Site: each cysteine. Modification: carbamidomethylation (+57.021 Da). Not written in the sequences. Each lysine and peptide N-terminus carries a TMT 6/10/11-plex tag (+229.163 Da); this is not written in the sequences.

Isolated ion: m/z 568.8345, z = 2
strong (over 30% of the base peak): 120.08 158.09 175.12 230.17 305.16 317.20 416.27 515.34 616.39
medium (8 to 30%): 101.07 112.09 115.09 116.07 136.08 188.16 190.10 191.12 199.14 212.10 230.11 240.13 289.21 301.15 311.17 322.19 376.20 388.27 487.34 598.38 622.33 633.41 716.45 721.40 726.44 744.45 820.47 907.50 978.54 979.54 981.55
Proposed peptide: SVVTQAFR
Match confidence: 0.99
Modified residues: only the fixed ones; Formula: C48[13C]4H86N13[15N]O14; Precursor error: -0.7 ppm; Protein: Asparagine--tRNA ligase, cytoplasmic (AsnRS, Q9V434); Location: 260-267
Interpreted peaks:
175.12  y1
322.19  y2
622.33  y5
721.40  y6
820.47  y7
317.20  b1
416.27  b2
515.34  b3
616.39  b4
744.45  b5
158.09  y1-NH3
305.16  y2-NH3
376.20  y3-NH3
598.38  b4-H2O
726.44  b5-H2O
289.21  a1
388.27  a2
487.34  a3
716.45  a5
199.14  int. VV
212.10  int. TQ-H2O
230.11  int. TQ
301.15  int. TQA
101.07  imm Q
112.09  imm R-NH3
120.08  imm F
230.17  intact tag

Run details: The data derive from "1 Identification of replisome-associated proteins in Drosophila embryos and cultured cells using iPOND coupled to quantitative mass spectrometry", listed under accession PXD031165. The sample analysed here came from Drosophila melanogaster. Sample conditions: material: whole embryos; time: 3-5 h after egg laying (post-MZT); extract: iPOND streptavidin pull-down of EdU-labelled nascent chromatin; multiplexed conditions: EdU pulse and thymidine chase replicates. Cleavage enzyme: trypsin. The peptide ions were fragmented by HCD.